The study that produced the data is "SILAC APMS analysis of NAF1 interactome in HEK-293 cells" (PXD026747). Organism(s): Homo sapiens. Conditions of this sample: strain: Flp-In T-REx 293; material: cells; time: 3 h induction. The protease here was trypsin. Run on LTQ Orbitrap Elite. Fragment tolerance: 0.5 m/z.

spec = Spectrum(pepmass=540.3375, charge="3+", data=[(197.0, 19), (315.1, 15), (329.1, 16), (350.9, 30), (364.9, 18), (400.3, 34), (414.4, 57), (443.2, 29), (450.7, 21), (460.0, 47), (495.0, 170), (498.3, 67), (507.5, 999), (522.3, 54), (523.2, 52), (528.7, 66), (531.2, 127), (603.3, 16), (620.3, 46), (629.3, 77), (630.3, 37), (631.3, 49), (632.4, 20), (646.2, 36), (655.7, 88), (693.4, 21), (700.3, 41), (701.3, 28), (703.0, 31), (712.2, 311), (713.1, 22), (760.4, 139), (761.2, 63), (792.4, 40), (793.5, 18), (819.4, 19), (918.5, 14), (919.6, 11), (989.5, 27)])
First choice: VPLALHPVVGQPFLK(+4.03)
Conf.: 99%
Modifications: a SILAC label on K15 | Matched intensity: 64% | Cleavages seen: 6 of 14 | Protein's organism: Homo sapiens | Neutral mass: 1617.991 Da | Order not fixed by the main ion series: A4-H6, P7-V8, G10-K15
Fragment assignments:
y6 693.4
y7 792.4
y9++ 495.0
y12++ 655.7
y13++ 712.2
y14++ 760.4
y14+++ 507.5
b6 631.3
b8++ 414.4
b6 13C 632.4
y7 13C 793.5